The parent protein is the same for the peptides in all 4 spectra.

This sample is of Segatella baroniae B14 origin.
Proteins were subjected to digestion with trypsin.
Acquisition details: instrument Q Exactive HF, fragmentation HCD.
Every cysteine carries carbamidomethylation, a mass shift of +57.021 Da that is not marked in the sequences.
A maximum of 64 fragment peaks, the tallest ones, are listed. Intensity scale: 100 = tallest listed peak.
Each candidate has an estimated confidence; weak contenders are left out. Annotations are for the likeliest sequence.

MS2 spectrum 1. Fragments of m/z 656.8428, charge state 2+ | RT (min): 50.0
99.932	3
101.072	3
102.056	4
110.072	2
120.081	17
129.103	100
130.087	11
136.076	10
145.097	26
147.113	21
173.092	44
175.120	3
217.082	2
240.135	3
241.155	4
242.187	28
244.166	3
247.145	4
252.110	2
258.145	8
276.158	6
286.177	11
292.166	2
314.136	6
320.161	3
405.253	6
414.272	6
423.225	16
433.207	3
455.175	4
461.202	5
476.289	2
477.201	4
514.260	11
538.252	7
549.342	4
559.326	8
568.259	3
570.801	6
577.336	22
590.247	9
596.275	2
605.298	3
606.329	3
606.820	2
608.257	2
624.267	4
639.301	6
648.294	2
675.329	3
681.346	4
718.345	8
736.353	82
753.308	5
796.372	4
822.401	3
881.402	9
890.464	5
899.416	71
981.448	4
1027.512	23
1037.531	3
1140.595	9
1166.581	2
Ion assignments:
* 147.113 = y_1 +K
* 276.158 = y_2 +E
* 423.225 = y_3 +F
* 538.252 = y_4 +D
* 639.301 = y_5 +T
* 736.353 = y_6 +P
* 899.416 = y_7 +Y
* 1027.512 = y_8 +K
* 514.260 = y_8++
* 1140.595 = y_9 +L
* 570.801 = y_9++
* 173.092 = b_2 +TA
* 286.177 = b_3 +L
* 414.272 = b_4 +K
* 577.336 = b_5 +Y
* 890.464 = b_8 +PTD
* 1037.531 = b_9 +F
* 1166.581 = b_10 +E
* 129.103 = y_1-H2O
* 130.087 = y_1-NH3
* 258.145 = y_2-H2O
* 718.345 = y_6-H2O
* 881.402 = y_7-H2O
* 559.326 = b_5-H2O
* 145.097 = a_2
* 549.342 = a_5
* 217.082 = int(TD)
* 242.187 = int(LK)
* 292.166 = int(KY)
* 314.136 = int(PTD)
* 405.253 = int(LKY)
* 461.202 = int(PTDF)
* 476.289 = int(ALKY)
* 477.201 = int(YPTD)
* 590.247 = int(PTDFE)
* 102.056 = immonium E
* 120.081 = immonium F
* 136.076 = immonium Y
Possible identities: {"TALKYPTDFEK": "almost certain, 99%"}

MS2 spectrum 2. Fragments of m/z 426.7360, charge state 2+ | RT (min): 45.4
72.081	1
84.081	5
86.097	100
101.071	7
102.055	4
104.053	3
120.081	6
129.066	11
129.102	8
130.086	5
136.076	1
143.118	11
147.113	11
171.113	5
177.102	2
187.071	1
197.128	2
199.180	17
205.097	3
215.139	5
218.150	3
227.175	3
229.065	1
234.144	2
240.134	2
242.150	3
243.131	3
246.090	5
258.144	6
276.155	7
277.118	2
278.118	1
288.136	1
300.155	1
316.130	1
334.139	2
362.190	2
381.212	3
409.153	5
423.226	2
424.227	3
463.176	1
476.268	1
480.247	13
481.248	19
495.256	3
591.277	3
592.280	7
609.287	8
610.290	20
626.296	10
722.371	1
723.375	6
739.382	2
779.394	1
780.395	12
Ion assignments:
* 147.113 = y_1 +K
* 218.150 = y_2 +A
* 381.212 = y_3 +Y
* 495.256 = y_4 +N
* 626.296 = y_5 +M
* 739.382 = y_6 +I
* 227.175 = b_2 +LI
* 129.102 = y_1-H2O
* 130.086 = y_1-NH3
* 199.180 = a_2
* 246.090 = int(MN)
* 409.153 = int(MNY)
* 84.081 = immonium K-NH3
* 86.097 = immonium L/I
* 104.053 = immonium M
* 136.076 = immonium Y
Possible identities: {"LIMNYAK": "almost certain, 99%"}
Apparently also in the isolation window: AGLEGFEK (2+), giving b_2 129.066, b_3 242.150, y_2 276.155, y_3 423.226, y_4 480.247, y_5 609.287, y_6 722.371, y_7 779.394

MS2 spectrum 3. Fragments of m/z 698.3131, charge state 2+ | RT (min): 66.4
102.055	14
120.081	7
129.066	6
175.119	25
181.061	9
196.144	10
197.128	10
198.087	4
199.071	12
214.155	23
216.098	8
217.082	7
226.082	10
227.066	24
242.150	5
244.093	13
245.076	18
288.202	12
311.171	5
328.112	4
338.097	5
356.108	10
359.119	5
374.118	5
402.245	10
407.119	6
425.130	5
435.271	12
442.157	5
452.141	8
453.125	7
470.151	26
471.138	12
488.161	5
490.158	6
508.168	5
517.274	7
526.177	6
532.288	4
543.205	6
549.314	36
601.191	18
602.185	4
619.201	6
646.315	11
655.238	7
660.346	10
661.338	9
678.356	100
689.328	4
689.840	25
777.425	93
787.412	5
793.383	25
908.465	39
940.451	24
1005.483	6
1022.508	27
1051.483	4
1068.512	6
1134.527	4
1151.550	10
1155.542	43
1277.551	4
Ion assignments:
* 175.119 = y_1 +R
* 288.202 = y_2 +I
* 435.271 = y_3 +F
* 549.314 = y_4 +N
* 678.356 = y_5 +E
* 777.425 = y_6 +V
* 908.465 = y_7 +M
* 1022.508 = y_8 +N
* 1151.550 = y_9 +E
* 245.076 = b_2 +ED
* 374.118 = b_3 +E
* 488.161 = b_4 +N
* 619.201 = b_5 +M
* 532.288 = y_4-NH3
* 660.346 = y_5-H2O
* 1005.483 = y_8-NH3
* 1134.527 = y_9-NH3
* 227.066 = b_2-H2O
* 356.108 = b_3-H2O
* 470.151 = b_4-H2O
* 471.138 = b_4-NH3
* 601.191 = b_5-H2O
* 102.055 = a_1
* 217.082 = a_2
* 216.098 = int(EN-CO)
* 226.082 = int(EN-H2O)
* 244.093 = int(EN)
* 359.119 = int(DEN)
* 490.158 = int(DENM)
* 120.081 = immonium F
Possible identities: {"EDENMVENFIR": "almost certain, 99%"}
Apparently also in the isolation window: QISQFFEDNLR (2+), giving b_2 242.150, y_3 402.245, y_4 517.274, y_5 646.315, y_6 793.383, y_7 940.451, y_8 1068.512, y_9 1155.542

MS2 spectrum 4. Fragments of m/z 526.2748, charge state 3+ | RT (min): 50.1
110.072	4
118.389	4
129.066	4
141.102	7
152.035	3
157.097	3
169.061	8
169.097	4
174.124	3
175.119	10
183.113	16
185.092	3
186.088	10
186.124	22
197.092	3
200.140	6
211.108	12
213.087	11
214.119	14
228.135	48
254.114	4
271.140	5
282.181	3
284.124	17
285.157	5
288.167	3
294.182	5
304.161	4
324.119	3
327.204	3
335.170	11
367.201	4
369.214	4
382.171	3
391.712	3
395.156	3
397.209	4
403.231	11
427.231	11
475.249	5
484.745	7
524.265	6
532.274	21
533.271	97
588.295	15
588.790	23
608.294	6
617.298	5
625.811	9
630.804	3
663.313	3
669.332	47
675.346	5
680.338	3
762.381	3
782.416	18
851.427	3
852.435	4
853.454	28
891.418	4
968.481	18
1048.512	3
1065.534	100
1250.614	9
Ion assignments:
* 175.119 = y_1 +R
* 304.161 = y_2 +E
* 403.231 = y_3 +V
* 532.274 = y_4 +E
* 669.332 = y_5 +H
* 335.170 = y_5++
* 782.416 = y_6 +L
* 391.712 = y_6++
* 853.454 = y_7 +A
* 427.231 = y_7++
* 968.481 = y_8 +D
* 484.745 = y_8++
* 1065.534 = y_9 +P
* 533.271 = y_9++
* 1250.614 = y_11 +GQ
* 625.811 = y_11++
* 675.346 = y_12++ +V
* 228.135 = b_2 +IN
* 327.204 = b_3 +V
* 1048.512 = y_9-NH3
* 524.265 = y_9-H2O++
* 588.295 = y_10-H2O++
* 588.790 = y_10-NH3++
* 617.298 = y_11-NH3++
* 211.108 = b_2-NH3
* 367.201 = b_4-NH3
* 200.140 = a_2
* 157.097 = int(VG)
* 185.092 = int(PD-CO)
* 186.088 = int(GQ)
* 186.124 = int(NV-CO)
* 213.087 = int(PD)
* 214.119 = int(NV)
* 271.140 = int(NVG)
* 284.124 = int(PDA)
* 285.157 = int(VGQ)
* 397.209 = int(PDAL)
* 663.313 = int(PDALHE)
* 110.072 = immonium H
Possible identities: {"INVGQPDALHEVER": "almost certain, 99%"}

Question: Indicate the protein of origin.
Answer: Endopeptidase PepO (pepO, D8DUH8).

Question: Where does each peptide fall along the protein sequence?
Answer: LIMNYAK (77-83), TALKYPTDFEK (264-274), INVGQPDALHEVER (275-288), EDENMVENFIR (428-438).

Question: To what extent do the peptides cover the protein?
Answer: 43 of 673 residues, which is 6%.